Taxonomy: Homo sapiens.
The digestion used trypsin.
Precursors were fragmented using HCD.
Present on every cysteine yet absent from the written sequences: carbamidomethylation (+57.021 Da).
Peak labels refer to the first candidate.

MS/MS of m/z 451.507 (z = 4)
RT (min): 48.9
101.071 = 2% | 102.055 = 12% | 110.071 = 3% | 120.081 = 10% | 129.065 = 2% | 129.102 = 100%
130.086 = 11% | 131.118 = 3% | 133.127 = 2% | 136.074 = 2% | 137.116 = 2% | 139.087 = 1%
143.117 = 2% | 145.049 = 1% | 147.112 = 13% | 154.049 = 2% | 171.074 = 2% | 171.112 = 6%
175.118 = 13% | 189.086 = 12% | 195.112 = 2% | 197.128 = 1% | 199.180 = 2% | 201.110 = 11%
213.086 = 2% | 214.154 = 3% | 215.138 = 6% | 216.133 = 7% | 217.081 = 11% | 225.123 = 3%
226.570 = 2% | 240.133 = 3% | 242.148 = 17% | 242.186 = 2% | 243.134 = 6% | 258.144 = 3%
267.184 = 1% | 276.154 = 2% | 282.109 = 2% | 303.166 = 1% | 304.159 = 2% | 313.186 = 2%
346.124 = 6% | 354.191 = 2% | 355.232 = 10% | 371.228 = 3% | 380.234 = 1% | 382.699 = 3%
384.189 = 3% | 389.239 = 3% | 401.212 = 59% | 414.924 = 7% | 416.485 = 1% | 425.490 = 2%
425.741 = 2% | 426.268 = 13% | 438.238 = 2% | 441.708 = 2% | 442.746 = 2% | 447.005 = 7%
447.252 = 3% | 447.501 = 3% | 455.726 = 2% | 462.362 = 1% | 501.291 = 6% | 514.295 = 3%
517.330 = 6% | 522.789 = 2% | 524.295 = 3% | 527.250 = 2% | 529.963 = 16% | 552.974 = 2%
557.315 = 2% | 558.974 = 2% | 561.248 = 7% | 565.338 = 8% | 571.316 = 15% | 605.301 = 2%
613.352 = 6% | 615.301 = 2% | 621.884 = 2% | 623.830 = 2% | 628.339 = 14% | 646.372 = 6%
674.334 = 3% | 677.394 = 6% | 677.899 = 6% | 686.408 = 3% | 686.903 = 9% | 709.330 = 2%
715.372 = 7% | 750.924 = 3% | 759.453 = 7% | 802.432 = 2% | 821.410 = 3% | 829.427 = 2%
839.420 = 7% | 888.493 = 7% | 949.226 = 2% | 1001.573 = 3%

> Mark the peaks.
147.112  y(1) +K
276.154  y(2) +E
389.239  y(3) +L
517.330  y(4) +K
646.372  y(5) +E
759.453  y(6) +L
380.234  y(6) 2+
888.493  y(7) +E
1001.573  y(8) +I
501.291  y(8) 2+
565.338  y(9) 2+ +K
621.884  y(10) 2+ +I
414.924  y(10) 3+
686.408  y(11) 2+ +E
750.924  y(12) 2+ +E
529.963  y(13) 3+ +S
216.133  b(2) +SK
303.166  b(3) +S
561.248  b(5) +EE
674.334  b(6) +I
802.432  b(7) +K
522.789  b(9) 2+ +IE
552.974  b(14) 3+
129.102  y(1)-H2O
130.086  y(1)-NH3
258.144  y(2)-H2O
371.228  y(3)-H2O
677.394  y(11)-H2O 2+
677.899  y(11)-NH3 2+
447.005  precursor-H2O 4+
447.252  precursor-NH3 4+
346.124  internal-SEE
102.055  Imm-E
447.501  precursor-NH3 4+ iso1

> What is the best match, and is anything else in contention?
SKSEEIKIELEKLEK
Estimated probability: 99%

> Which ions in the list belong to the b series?
b2, b3, b5, b6, b7, b9 and b14.

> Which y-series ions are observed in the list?
y1, y2, y3, y4, y5, y6, y7, y8, y9, y10, y11, y12 and y13.